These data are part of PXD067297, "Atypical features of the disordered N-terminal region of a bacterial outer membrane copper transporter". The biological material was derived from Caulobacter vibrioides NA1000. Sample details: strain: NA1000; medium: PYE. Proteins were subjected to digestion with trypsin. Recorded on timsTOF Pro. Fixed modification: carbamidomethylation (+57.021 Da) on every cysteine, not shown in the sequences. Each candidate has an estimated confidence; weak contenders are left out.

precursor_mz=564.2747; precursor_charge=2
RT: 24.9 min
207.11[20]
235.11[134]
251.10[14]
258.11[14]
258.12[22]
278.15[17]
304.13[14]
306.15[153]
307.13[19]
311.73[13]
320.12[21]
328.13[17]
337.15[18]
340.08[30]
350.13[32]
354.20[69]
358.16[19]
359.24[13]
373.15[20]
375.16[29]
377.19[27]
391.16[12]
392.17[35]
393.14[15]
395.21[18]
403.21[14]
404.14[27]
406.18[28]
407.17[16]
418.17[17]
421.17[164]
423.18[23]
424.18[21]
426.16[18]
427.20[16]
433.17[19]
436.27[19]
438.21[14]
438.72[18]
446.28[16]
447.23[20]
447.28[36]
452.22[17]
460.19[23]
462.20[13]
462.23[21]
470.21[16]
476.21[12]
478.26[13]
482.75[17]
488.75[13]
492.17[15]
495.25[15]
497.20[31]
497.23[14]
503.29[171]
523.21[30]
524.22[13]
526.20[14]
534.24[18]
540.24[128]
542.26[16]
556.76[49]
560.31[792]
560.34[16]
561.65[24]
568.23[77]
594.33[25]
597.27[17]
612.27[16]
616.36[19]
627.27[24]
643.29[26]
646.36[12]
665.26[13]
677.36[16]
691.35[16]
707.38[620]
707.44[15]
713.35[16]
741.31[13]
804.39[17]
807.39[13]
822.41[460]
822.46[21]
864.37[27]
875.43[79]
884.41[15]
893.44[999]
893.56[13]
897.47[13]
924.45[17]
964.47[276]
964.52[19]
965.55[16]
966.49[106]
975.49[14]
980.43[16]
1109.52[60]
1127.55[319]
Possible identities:
1) YAADFGGSIAR | very high, 99%
Monoisotopic mass: 1126.5407 Da
Precursor error: -5.2 ppm
Bond coverage: 7 of 10
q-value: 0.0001
From protein: Flagellar hook-associated protein 1 (flaN, A0A0H3C503)
Taxon: Caulobacter vibrioides
Residues whose order the peaks leave open: G7-S8, I9-R11
Matched peaks:
- 207.11: a2
- 235.11: b2
- 258.11: AAD internal
- 278.15: a3
- 306.15: b3
- 320.12: DFG internal
- 354.20: y7^2
- 359.24: y3
- 391.16: ADFG internal
- 421.17: b4
- 447.23: y9^2
- 482.75: y10^2
- 503.29: y5
- 560.31: y6
- 568.23: b5
- 707.38: y7
- 804.39: y8-H2O
- 822.41: y8
- 864.37: b9-H2O
- 875.43: y9-H2O
- 893.44: y9
- 964.47: y10
- 1127.55: prec